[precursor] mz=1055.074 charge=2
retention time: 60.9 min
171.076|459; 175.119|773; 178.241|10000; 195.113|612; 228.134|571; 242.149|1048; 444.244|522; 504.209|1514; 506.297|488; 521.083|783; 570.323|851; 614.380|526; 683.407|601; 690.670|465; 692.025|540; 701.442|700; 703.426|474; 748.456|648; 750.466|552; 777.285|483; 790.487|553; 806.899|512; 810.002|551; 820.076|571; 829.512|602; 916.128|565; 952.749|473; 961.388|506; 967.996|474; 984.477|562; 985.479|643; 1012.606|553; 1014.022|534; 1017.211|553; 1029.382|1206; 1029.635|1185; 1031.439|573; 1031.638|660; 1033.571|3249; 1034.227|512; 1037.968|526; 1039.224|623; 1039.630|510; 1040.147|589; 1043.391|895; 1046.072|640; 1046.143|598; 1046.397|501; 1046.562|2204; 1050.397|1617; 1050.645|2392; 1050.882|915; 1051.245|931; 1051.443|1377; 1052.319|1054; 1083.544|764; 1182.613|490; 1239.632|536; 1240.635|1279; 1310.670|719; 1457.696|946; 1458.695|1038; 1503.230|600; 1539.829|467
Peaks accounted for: 175.119 y(1)+; 570.323 b(5)+; 683.407 b(6)+; 701.442 y(6)+; 1046.072 parent-H2O++; 1046.562 parent-NH3++; 1539.829 y(14)+
Proposed peptides:
  [+43.0058]-SVINLLFAAYTGDVSALRR 35%
  anything else 65%
Observed mass: 2108.133 Da

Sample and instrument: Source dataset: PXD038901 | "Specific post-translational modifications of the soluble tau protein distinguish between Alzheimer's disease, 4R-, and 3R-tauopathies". Sampled organism(s): Homo sapiens. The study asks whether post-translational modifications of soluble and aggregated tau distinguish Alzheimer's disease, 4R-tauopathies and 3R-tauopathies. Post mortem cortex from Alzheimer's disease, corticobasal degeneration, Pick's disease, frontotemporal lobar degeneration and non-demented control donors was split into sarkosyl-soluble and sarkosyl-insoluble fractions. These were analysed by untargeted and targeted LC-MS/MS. Sarkosyl fractionation of cortex; soluble tau immunoprecipitated (HJ8.7), insoluble pellet urea-solubilised; trypsin digestion; nanoLC C18, Orbitrap Fusion Lumos, DDA HCD for PTMs and SureQuant PRM with AQUA peptides for isoforms. Recorded for this sample: material: post mortem brain cortex. Proteins were digested with trypsin. Precursors were fragmented using HCD; instrument: Orbitrap Fusion Lumos.